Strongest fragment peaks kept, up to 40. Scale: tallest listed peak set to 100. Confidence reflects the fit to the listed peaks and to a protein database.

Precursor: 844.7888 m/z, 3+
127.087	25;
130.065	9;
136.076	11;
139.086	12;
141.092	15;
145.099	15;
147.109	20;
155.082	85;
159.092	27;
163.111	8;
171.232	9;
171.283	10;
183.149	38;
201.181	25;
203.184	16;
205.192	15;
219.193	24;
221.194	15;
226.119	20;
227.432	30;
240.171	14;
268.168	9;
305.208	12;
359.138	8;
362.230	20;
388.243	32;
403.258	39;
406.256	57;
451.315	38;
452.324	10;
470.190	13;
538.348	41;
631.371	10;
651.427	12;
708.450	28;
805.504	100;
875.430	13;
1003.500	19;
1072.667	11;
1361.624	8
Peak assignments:
mz,ion
451.315,y1
538.348,y2
651.427,y3
708.450,y4
805.504,y5
403.258,y5(2+)
1072.667,y8
406.256,b1
631.371,b3
875.430,b5
1003.500,b6
1361.624,b9
127.087,int(GP-CO)
155.082,int(GP)
226.119,int(PQ)
159.092,imm(W)
305.208,tag ion
Proposed peptide: (itraq8)-TPQEDQWDGVGPIPGLSK(itraq8)
Chance of being right: 0.99
Modified residues: an iTRAQ 8-plex tag on the N-terminus and an iTRAQ 8-plex tag on K18; Chemical formula: C99[13C]14H178N28[15N]2O35; Error: -1.4 ppm; Share of listed intensity explained: 59%; Bonds covered: 11 of 17; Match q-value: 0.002; Protein match: Plakophilin 4 (PKP4, A0A452F4V1); Organism: Capra hircus; Order not fixed by the main ion series: P2-Q3, E4-D5, W7-G9, G11-I13

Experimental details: The sample was taken from Capra hircus. The digesting enzyme was trypsin. MS used: Q Exactive HF.